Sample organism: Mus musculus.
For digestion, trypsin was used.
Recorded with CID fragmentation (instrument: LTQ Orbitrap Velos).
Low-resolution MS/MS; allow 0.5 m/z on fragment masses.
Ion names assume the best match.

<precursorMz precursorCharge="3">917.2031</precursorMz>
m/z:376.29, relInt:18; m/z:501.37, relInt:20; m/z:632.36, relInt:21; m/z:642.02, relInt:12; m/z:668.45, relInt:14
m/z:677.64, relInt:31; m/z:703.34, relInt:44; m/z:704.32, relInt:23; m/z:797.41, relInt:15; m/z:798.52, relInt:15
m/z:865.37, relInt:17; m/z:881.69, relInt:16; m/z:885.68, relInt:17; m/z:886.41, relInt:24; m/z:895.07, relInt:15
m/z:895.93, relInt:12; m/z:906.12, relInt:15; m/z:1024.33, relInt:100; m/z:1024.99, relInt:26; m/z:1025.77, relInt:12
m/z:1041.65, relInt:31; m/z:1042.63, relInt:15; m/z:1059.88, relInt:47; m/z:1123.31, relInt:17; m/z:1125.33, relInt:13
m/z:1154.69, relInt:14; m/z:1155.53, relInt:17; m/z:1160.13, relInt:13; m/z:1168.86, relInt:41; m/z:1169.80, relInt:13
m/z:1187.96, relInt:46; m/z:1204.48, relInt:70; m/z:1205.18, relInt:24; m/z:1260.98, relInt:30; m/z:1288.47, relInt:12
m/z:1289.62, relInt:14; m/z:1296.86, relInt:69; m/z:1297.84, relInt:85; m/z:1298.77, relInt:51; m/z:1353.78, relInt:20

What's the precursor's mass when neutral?
Computed: 2748.587 Da. Method: (m/z − 1.00728) × 3.

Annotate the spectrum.
376.29 [y1], 501.37 [b3], 632.36 [b4], 642.02 [y6^2], 668.45 [y3], 677.64 [y7^2], 703.34 [b5], 704.32 [b5+i], 797.41 [y4], 798.52 [y9^2 or b14^2], 1024.33 [y14^2], 1041.65 [b9 or b16^2], 1059.88 [y15^2], 1123.31 [b17^2], 1125.33 [y16^2], 1154.69 [y5 or b10], 1160.13 [y17-NH3^2 or y17-H2O^2], 1168.86 [y17^2], 1187.96 [b18^2], 1204.48 [y18^2], 1353.78 [y7]

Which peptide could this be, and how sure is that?
(+229.16)-IASMAPGALLLEAQK(+229.16)EYEK(+229.16), 0.99

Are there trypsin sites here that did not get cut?
1 in total, after K15.

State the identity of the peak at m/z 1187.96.
The identity of the m/z 1187.96 peak is b18^2: the first 18 residues (IASMAPGALLLEAQKEYE), charge 2+.

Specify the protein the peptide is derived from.
Vacuolar protein sorting-associated protein 16 homolog (Vps16, Q920Q4), residues 340 to 358.

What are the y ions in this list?
y1, y3, y4, y6, y7, y14, y15, y16, y17 and y18.